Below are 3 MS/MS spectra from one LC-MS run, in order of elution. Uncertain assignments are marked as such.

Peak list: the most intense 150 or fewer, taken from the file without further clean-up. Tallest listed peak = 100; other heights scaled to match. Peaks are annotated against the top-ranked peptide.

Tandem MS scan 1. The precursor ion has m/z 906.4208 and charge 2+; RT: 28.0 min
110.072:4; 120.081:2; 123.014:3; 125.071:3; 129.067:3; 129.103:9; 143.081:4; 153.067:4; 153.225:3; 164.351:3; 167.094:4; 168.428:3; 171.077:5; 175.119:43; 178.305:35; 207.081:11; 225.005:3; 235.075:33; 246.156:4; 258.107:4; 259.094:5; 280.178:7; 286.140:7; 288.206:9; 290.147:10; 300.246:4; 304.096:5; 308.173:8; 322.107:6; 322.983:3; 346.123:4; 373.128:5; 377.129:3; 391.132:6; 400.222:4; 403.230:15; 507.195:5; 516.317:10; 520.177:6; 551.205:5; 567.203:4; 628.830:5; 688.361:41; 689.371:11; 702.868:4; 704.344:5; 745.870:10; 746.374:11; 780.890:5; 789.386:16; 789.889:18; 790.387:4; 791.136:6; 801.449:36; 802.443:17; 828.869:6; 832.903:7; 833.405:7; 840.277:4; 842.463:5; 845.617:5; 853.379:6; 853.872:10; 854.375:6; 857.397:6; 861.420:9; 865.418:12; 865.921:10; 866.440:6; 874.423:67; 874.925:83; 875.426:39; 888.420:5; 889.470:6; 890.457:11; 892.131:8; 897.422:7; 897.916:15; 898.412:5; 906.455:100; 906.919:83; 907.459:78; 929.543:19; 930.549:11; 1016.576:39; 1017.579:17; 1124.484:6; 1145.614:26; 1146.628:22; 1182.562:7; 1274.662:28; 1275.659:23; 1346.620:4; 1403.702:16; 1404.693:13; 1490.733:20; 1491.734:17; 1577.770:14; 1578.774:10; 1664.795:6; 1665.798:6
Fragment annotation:
175.119: y1
290.147: y2
403.230: y3
516.317: y4
688.361: y5
801.449: y6
929.543: y7
1016.576: y8
1145.614: y9
1274.662: y10
1403.702: y11
1490.733: y12
745.870: y12(2+)
1577.770: y13
789.386: y13(2+)
1664.795: y14
832.903: y14(2+)
235.075: b2
322.107: b3
1124.484: b10
628.830: y10-18(2+)
171.077: b2-64
258.107: b3-64
304.096: b3-18
391.132: b4-18
520.177: b5-18
207.081: a2
874.423: precursor-64(2+)
897.422: precursor-18(2+)
897.916: precursor-17(2+)
259.094: EE internal
286.140: ID[Carbamidomethyl] internal
346.123: SEE internal
746.374: y12(2+) isotope
789.889: y13(2+) isotope
790.387: y13(2+) 2nd isotope
833.405: y14(2+) isotope
874.925: precursor-64(2+) isotope
875.426: precursor-64(2+) 2nd isotope
898.412: precursor-17(2+) isotope
930.549: y7 isotope
1017.579: y8 isotope
1146.628: y9 isotope
1275.659: y10 isotope
1404.693: y11 isotope
1491.734: y12 isotope
1578.774: y13 isotope
1665.798: y14 isotope
Candidate: M[Oxidation]SSSEEESKID[Carbamidomethyl]LLDR
Assignment confidence: 0.90
Other contenders: none in contention
PTMs: oxidation on M1 and carbamidomethylation on D11 | Calculated monoisotopic mass: 1810.8255 Da | Share of listed intensity explained: 59% | Source protein: Tyrosine--tRNA ligase, cytoplasmic (YARS1, P54577) | Organism: Homo sapiens

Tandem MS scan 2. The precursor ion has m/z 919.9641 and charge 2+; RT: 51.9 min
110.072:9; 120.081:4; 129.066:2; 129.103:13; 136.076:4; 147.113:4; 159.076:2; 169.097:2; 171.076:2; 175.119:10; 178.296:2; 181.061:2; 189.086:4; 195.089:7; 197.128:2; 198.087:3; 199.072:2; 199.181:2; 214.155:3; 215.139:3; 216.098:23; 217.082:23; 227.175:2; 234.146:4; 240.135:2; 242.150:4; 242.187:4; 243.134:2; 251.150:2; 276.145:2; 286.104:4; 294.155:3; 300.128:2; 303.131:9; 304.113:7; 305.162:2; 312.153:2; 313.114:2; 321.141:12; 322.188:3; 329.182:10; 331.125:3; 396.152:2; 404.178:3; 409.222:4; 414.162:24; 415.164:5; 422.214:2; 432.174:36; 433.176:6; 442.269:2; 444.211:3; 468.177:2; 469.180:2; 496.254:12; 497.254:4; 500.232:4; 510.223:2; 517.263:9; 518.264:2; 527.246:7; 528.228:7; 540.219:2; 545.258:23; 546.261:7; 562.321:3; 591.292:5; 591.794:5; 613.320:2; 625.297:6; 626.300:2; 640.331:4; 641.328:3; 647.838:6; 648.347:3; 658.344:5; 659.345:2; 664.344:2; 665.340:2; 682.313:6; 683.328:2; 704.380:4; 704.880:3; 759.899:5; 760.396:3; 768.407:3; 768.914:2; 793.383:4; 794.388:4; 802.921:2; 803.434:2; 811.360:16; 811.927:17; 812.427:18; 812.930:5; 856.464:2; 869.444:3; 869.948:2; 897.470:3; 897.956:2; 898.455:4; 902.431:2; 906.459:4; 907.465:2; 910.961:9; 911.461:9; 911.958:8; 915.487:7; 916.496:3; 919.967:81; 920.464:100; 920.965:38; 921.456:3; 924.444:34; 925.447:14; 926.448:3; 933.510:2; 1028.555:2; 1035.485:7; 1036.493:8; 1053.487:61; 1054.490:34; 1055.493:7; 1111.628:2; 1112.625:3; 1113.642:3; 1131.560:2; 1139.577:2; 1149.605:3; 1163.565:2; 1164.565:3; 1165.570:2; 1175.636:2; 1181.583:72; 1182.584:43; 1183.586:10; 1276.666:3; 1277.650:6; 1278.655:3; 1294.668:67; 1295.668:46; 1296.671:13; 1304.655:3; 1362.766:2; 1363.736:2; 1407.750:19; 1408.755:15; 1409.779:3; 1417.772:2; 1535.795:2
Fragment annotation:
175.119: y1
322.188: y2
409.222: y3
496.254: y4
625.297: y5
811.360: y6
924.444: y7
1053.487: y8
527.246: y8(2+)
1181.583: y9
591.292: y9(2+)
1294.668: y10
647.838: y10(2+)
1407.750: y11
704.380: y11(2+)
1535.795: y12
768.407: y12(2+)
811.927: y13(2+)
869.444: y14(2+)
217.082: b2
304.113: b3
432.174: b4
545.258: b5
658.344: b6
915.487: b8
1028.555: b9
305.162: y2-17
1035.485: y8-18
1163.565: y9-18
1164.565: y9-17
1276.666: y10-18
1277.650: y10-17
759.899: y12-17(2+)
802.921: y13-18(2+)
199.072: b2-18
286.104: b3-18
414.162: b4-18
528.228: b5-17
640.331: b6-18
897.470: b8-18
898.455: b8-17
189.086: a2
404.178: a4
517.263: a5
910.961: precursor-18(2+)
919.967: precursor(2+)
198.087: SQ-18 internal
199.181: IL-28 internal
214.155: QI-28 internal
215.139: EL-28 internal
216.098: SQ internal
227.175: IL internal
242.150: QI internal
242.187: LK internal
243.134: EL internal
313.114: DSQ-18 internal
329.182: SQI internal
331.125: DSQ internal
442.269: SQIL internal
444.211: DSQI internal
120.081: imm F
415.164: b4-18 isotope
433.176: b4 isotope
497.254: y4 isotope
518.264: a5 isotope
546.261: b5 isotope
591.794: y9(2+) isotope
626.300: y5 isotope
641.328: b6-18 isotope
659.345: b6 isotope
704.880: y11(2+) isotope
760.396: y12-17(2+) isotope
768.914: y12(2+) isotope
812.427: y13(2+) isotope
812.930: y13(2+) 2nd isotope
869.948: y14(2+) isotope
911.461: precursor-18(2+) isotope
911.958: precursor-18(2+) 2nd isotope
916.496: b8 isotope
920.464: precursor(2+) isotope
920.965: precursor(2+) 2nd isotope
925.447: y7 isotope
926.448: y7 2nd isotope
1036.493: y8-18 isotope
1054.490: y8 isotope
1055.493: y8 2nd isotope
1165.570: y9-17 isotope
1182.584: y9 isotope
1183.586: y9 2nd isotope
1278.655: y10-17 isotope
1295.668: y10 isotope
1296.671: y10 2nd isotope
1408.755: y11 isotope
Candidate: TDSQILKELE[Carbamidomethyl]ESSFR
Assignment confidence: 0.45
Other contenders: TDSQILKELEE[Carbamidomethyl]SSFR, probability 0.30; anything else, probability 0.25
Too few site-determining ions to place the modification firmly.

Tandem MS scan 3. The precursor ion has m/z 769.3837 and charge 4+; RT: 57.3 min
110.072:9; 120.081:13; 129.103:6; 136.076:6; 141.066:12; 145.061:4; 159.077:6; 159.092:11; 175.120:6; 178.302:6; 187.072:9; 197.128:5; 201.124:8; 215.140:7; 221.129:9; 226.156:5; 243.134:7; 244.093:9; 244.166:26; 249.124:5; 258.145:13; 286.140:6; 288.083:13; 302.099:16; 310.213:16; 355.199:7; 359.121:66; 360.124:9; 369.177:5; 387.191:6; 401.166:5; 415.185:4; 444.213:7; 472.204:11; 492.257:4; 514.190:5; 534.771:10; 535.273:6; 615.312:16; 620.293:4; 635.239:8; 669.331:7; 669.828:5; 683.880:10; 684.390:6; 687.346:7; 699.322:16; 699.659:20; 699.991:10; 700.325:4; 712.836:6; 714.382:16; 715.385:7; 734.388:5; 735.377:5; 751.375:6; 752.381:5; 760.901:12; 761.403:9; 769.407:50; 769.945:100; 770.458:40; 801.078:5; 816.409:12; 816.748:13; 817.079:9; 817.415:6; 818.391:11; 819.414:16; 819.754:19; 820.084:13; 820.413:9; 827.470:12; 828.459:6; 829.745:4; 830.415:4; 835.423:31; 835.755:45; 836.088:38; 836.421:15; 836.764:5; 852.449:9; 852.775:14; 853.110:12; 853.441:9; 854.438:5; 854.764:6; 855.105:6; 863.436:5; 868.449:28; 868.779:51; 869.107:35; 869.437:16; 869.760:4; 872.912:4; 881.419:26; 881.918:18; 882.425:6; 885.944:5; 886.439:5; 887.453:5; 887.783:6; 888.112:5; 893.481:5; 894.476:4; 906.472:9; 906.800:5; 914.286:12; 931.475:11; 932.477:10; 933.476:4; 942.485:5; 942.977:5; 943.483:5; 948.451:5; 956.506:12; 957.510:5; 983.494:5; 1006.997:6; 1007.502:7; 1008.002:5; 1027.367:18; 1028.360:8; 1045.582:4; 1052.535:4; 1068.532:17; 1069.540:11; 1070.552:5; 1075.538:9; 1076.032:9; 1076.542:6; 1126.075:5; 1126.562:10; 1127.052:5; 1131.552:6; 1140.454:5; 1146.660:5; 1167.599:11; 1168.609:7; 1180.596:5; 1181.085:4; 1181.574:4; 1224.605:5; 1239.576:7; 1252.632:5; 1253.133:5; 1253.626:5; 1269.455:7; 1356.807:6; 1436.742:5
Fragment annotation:
244.166: y2
687.346: y5
818.391: y6
931.475: y7
1068.532: y8
534.771: y8(2+)
1167.599: y9
885.944: y14(2+)
942.485: y15(2+)
1006.997: y16(2+)
1075.538: y17(2+)
816.409: y20(3+)
1252.632: y21(2+)
835.423: y21(3+)
868.449: y22(3+)
244.093: b2
359.121: b3
472.204: b4
129.103: y1-18
226.156: y2-18
355.199: y3-18
669.331: y5-18
444.213: a4
401.166: D[Carbamidomethyl]DI internal
110.072: imm H
120.081: imm F
159.092: imm W
360.124: b3 isotope
535.273: y8(2+) isotope
816.748: y20(3+) isotope
817.079: y20(3+) 2nd isotope
817.415: y20(3+) 3rd isotope
835.755: y21(3+) isotope
836.088: y21(3+) 2nd isotope
836.421: y21(3+) 3rd isotope
868.779: y22(3+) isotope
869.107: y22(3+) 2nd isotope
869.437: y22(3+) 3rd isotope
886.439: y14(2+) isotope
932.477: y7 isotope
933.476: y7 2nd isotope
1007.502: y16(2+) isotope
1008.002: y16(2+) 2nd isotope
1069.540: y8 isotope
1070.552: y8 2nd isotope
1076.032: y17(2+) isotope
1076.542: y17(2+) 2nd isotope
1168.609: y9 isotope
1253.133: y21(2+) isotope
1253.626: y21(2+) 2nd isotope
Candidate: AD[Carbamidomethyl]DIVGPVTHEIFENNVVHLMWQEPK
Assignment confidence: 0.30
Other contenders: ADD[Carbamidomethyl]IVGPVTHEIFENNVVHLMWQEPK, probability 0.25; [Carbamidomethyl]-ADDIVGPVTHEIFENNVVHLMWQEPK, probability 0.20; anything else, probability 0.25
Too few site-determining ions to place the modification firmly.

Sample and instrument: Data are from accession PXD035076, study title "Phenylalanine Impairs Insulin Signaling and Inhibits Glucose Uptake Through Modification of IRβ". Origin (species): Homo sapiens. The study asks whether phenylalanine impairs insulin signalling by modifying the insulin receptor. FLAG-tagged insulin receptor was expressed in HepG2 cells grown without or with methyl-phenylalanine, immunoprecipitated and analysed by LC-MS/MS to detect phenylalanylation of lysine 1057/1079 of the receptor beta chain. Sample details: strain: HepG2; material: cells; genotype: ectopic expression of FLAG-tagged insulin receptor; extract: anti-FLAG immunoprecipitation of insulin receptor, on-bead trypsin digest. Proteolytic enzyme: trypsin. Fragmentation by HCD; spectra measured on Orbitrap Fusion Lumos.